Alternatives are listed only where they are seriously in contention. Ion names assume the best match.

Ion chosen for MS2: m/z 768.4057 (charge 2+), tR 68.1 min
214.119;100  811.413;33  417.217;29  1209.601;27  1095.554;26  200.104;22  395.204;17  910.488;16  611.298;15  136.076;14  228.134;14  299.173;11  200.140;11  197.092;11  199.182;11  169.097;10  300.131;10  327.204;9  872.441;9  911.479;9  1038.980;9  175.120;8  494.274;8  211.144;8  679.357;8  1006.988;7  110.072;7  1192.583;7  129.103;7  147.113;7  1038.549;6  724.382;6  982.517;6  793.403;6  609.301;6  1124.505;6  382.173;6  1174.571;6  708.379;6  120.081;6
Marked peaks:
- 417.217: y4
- 611.298: y6 +GH
- 724.382: y7 +L
- 811.413: y8 +S
- 910.488: y9 +V
- 1038.549: y11 +GA
- 1095.554: y12 +G
- 1209.601: y13 +N
- 214.119: b2 +VN
- 327.204: b3 +I
- 982.517: b11
- 793.403: y8-H2O
- 1192.583: y13-NH3
- 197.092: b2-NH3
- 609.301: b7-NH3
- 708.379: b8-NH3
- 200.140: int NI-CO
- 211.144: int PI
- 228.134: int NI
- 300.131: int NGGA
- 395.204: int SLGH
- 110.072: immonium H
Plausible peptides:
1. VNINGGAVSLGHPIGM (very strong)
PTMs: none
Precursor error: +2.8 ppm
Bonds covered: 10 of 15
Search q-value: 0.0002
From protein: Acetyl-CoA acetyltransferase, mitochondrial (ACAT1, Q29RZ0)
Species: Bos taurus
Precursor neutral mass: 1534.797 Da
Specificity: one end was not made by the enzyme
Order taken from the database: V1-N2, G6-A7, P13-M16

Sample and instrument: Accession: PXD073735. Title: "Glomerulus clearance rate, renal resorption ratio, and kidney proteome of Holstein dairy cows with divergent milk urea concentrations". In terms of species, the sample is from Bos taurus. Protease: trypsin. Data were collected on Q Exactive HF.